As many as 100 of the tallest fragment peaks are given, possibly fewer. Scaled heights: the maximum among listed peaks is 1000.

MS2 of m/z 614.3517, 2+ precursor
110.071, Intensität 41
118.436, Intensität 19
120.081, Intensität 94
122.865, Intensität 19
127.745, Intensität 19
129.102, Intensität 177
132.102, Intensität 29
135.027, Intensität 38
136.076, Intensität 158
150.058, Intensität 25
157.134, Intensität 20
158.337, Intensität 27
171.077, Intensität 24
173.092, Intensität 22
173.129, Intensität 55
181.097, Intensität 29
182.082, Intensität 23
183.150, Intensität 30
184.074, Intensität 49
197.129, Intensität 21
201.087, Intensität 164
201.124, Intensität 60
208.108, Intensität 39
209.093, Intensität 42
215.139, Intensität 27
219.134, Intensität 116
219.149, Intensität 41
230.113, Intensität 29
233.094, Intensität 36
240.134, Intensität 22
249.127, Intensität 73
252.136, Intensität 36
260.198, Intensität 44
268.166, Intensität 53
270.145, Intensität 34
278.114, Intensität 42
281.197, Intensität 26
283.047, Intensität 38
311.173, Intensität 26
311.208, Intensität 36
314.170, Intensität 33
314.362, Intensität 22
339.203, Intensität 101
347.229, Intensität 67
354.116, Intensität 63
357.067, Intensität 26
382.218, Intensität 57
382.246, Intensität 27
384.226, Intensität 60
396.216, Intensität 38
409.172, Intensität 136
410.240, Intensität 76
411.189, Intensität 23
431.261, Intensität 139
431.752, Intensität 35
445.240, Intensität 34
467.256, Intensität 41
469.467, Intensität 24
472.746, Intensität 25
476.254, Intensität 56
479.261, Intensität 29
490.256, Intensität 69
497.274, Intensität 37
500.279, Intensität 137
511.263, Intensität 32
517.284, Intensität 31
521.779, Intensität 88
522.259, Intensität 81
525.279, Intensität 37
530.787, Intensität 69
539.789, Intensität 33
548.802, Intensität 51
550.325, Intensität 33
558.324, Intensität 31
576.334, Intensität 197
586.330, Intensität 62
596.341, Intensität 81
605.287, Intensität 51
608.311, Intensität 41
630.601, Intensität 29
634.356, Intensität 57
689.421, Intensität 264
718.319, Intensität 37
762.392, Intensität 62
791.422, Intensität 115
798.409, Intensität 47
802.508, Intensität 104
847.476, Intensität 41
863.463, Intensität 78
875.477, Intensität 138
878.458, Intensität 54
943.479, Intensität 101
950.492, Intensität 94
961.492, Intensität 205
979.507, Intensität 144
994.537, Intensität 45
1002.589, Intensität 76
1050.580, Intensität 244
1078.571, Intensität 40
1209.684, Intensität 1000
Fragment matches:
y1 +L: 132.102
y2 +K: 260.198
y3 +S: 347.229
y5 +TQ: 576.334
y6 +I: 689.421
y7 +I: 802.508
y9 +AE: 1002.589
y10++ +P: 550.325
b10++: 548.802
y5-H2O: 558.324
b2-H2O: 208.108
b2-NH3: 209.093
b4-NH3: 409.172
b5-NH3: 522.259
b6-H2O: 634.356
b8-H2O: 863.463
b9-H2O: 950.492
b10-H2O: 1078.571
b10-H2O++: 539.789
internal AEI: 314.170
internal TQSK: 445.240
Rank 1: QPAEIITQSKL [99%]
Formula: C54H94N14O18; Monoisotopic mass: 1226.6871 Da; Precursor error: +1.5 ppm; Backbone bonds with an ion: 8 of 10; Neutral mass: 1226.689 Da; Residues the ladder does not order: A3-E4, T7-Q8

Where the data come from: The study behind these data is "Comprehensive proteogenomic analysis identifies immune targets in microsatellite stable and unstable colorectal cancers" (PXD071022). The sample was prepared from Homo sapiens. Sample details: material: primary tumor tissue (colon); clinical group: colorectal adenocarcinoma; extract: HLA class I peptides (W6/32 immunoprecipitation). No protease was added before measurement. Data were collected on Orbitrap Ascend.